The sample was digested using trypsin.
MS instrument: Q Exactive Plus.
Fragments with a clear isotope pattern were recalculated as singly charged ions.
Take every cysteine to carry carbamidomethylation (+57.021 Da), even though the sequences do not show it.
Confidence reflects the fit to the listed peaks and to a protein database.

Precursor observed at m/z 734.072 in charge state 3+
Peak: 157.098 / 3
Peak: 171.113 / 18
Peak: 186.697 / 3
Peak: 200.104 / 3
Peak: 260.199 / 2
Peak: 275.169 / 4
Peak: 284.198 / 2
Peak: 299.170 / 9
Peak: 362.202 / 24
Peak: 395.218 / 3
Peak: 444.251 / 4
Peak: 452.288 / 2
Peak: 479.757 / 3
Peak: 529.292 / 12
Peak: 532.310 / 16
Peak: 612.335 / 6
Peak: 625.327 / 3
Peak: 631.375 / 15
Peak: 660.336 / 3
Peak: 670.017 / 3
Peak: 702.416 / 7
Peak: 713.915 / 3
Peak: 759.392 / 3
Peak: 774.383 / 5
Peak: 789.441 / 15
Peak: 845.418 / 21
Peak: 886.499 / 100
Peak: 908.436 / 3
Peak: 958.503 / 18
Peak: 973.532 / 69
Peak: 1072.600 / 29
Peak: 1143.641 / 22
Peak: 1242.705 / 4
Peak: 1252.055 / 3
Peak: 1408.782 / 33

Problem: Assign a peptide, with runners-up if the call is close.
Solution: VAQASSVMAIVAVSPSAVGISQK (99%)

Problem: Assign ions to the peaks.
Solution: 157.098 is int VG | 171.113 is b2 | 200.104 is int AQ | 275.169 is y2 | 284.198 is int AIV | 299.170 is b3 | 362.202 is y3 | 532.310 is y5 | 625.327 is b7-H2O | 631.375 is y6 | 702.416 is y7 | 713.915 is y15++ | 774.383 is b8 | 789.441 is y8 | 845.418 is b9 | 886.499 is y9 | 958.503 is b10 | 973.532 is y10 | 1072.600 is y11 | 1143.641 is y12 | 1242.705 is y13

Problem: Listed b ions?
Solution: b2, b3, b8, b9 and b10.